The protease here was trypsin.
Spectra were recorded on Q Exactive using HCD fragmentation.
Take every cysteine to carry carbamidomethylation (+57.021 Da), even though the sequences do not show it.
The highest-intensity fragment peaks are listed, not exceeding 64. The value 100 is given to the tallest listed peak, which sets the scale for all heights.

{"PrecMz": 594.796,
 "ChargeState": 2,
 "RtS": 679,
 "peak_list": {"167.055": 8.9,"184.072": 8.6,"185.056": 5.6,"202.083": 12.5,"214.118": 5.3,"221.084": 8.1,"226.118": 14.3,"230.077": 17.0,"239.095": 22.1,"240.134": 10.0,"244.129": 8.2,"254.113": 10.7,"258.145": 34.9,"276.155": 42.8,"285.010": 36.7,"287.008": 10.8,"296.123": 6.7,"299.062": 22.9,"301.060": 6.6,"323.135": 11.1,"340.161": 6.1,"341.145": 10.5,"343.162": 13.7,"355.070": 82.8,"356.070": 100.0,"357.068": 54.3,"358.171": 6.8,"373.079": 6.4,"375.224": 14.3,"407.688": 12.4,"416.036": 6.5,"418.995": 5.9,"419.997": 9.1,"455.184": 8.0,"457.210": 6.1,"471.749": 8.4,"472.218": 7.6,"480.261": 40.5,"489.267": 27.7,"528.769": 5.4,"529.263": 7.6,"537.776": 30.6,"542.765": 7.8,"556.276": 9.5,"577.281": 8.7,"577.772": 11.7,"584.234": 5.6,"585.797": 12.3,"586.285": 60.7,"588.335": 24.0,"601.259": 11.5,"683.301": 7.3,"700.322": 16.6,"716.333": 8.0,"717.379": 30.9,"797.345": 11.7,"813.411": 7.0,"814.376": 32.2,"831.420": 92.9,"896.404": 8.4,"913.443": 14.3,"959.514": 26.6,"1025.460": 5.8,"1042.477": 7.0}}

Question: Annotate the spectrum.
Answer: 276.155 is y2+, 375.224 is y3+, 489.267 is y4+, 588.335 is y5+, 717.379 is y6+, 831.420 is y7+, 959.514 is y8+, 480.261 is y8++, 537.776 is y9++, 230.077 is b2+, 358.171 is b3+, 472.218 is b4+, 601.259 is b5+, 700.322 is b6+, 814.376 is b7+, 407.688 is b7++, 913.443 is b8+, 1042.477 is b9+, 258.145 is y2-H2O+, 813.411 is y7-H2O+, 471.749 is y8-NH3++, 528.769 is y9-H2O++, 529.263 is y9-NH3++, 340.161 is b3-H2O+, 341.145 is b3-NH3+, 455.184 is b4-NH3+, 584.234 is b5-NH3+, 683.301 is b6-NH3+, 797.345 is b7-NH3+, 896.404 is b8-NH3+, 1025.460 is b9-NH3+, 202.083 is a2+, 585.797 is precursor-H2O++, 586.285 is precursor-NH3++, 214.118 is internal VN, 244.129 is internal DK, 343.162 is internal NEV

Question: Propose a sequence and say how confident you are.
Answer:
1) NDKNEVNVEK	confident, 99%

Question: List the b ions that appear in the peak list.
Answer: b2, b3, b4, b5, b6, b7, b8 and b9.

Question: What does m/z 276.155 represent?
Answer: The identity of the m/z 276.155 peak is y2+: the last 2 residues (EK), charge 1+.

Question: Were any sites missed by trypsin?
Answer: n = 1; after K3.

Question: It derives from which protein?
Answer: Uncharacterized protein aq_1776 (aq_1776, O67652), residues 136 to 145.